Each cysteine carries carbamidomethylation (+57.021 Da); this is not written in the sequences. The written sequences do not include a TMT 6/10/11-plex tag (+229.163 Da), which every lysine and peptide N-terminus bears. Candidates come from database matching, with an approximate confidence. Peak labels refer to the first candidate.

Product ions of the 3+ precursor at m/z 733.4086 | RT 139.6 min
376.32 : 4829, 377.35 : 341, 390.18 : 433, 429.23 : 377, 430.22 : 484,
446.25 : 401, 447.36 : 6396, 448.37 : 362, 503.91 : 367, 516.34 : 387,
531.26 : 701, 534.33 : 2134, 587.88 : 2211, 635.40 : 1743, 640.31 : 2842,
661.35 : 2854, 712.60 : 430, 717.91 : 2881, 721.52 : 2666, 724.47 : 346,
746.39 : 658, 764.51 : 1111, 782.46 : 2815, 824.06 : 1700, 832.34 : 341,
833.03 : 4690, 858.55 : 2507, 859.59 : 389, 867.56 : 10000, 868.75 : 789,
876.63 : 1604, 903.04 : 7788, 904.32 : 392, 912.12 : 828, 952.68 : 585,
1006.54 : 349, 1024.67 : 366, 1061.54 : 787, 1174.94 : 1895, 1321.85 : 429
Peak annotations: 376.32 (y1 +K), 447.36 (y2 +A), 534.33 (y3 +S), 635.40 (y4 +T), 764.51 (y5 +E), 1024.67 (y7 +FL), 446.25 (b6(2+)), 1061.54 (b8 +GL), 531.26 (b8(2+)), 587.88 (b9(2+) +I), 1321.85 (b10 +F), 661.35 (b10(2+)), 717.91 (b11(2+) +L), 782.46 (b12(2+) +E), 833.03 (b13(2+) +T), 876.63 (b14(2+) +S), 912.12 (b15(2+) +A), 516.34 (y3-H2O), 746.39 (y5-H2O), 1006.54 (y7-H2O), 824.06 (b13-H2O(2+)), 903.04 (b15-H2O(2+)), 377.35 (y1 isotope)
Ranking:
#1 AFAEENGLIFLETSAK | 0.99
Calculated monoisotopic mass: 2197.2036 Da
Matched intensity: 66%
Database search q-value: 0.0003
Measured neutral mass: 2197.204 Da
Stretches of unproven order: A1-N6, G7-L8

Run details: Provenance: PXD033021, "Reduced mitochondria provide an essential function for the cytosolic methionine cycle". Source species: Paratrimastix pyriformis. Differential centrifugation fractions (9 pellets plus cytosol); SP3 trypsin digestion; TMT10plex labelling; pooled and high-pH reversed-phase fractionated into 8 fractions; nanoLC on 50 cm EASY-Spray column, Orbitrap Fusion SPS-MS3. Conditions of this sample: material: cells; tmt channels: differential centrifugation subcellular fractions (LOPIT). The sample was digested using trypsin. Spectra were recorded on Orbitrap Fusion using CID fragmentation. Fragment m/z values are accurate only to about 0.5.